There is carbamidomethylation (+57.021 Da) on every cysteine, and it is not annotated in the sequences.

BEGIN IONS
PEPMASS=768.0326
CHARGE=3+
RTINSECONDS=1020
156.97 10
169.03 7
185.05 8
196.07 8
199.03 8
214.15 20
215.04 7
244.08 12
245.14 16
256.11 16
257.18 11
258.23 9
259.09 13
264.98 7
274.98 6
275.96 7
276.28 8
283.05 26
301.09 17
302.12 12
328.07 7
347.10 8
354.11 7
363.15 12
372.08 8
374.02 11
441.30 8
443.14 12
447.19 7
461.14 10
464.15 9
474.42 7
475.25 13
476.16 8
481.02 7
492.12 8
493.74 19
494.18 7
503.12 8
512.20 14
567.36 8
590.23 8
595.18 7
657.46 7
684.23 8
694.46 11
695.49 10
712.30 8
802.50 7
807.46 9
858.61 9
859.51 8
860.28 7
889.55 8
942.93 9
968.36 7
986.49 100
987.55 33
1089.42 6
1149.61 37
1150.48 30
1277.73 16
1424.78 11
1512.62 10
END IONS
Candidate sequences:
#1 GSSSVDEESFQYPSQQATVKK	secure
Formula: C98H152N26O38
Calculated monoisotopic mass: 2301.0761 Da
Precursor error: -0.0 ppm
Matched intensity: 44%
Bond coverage: 10 of 20
From protein: HMG domain-containing protein 4 (HMGXB4, Q9UGU5)
Location: 202-222
Taxon: Homo sapiens
Peak identities:
274.98: y(2)
374.02: y(3)
475.25: y(4)
802.50: y(7)
889.55: y(8)
986.49: y(9)
493.74: y(9) 2+
1149.61: y(10)
1277.73: y(11)
1424.78: y(12)
942.93: y(16) 2+
657.46: y(6)-NH3
214.15: b(3)-H2O
301.09: b(4)-H2O
987.55: y(9) M+1
1150.48: y(10) M+1

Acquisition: The sample was sourced from Homo sapiens. Sample details: strain: U2OS; material: cell lysate immunoprecipitate; treatment: neocarzinostatin; time: 2 h; antibody: S2P-RNAPII; extract: immunoprecipitation, on-bead digestion. The proteins underwent trypsin digestion. Instrument: Orbitrap Fusion Lumos, HCD. Fragment m/z values are accurate only to about 0.5.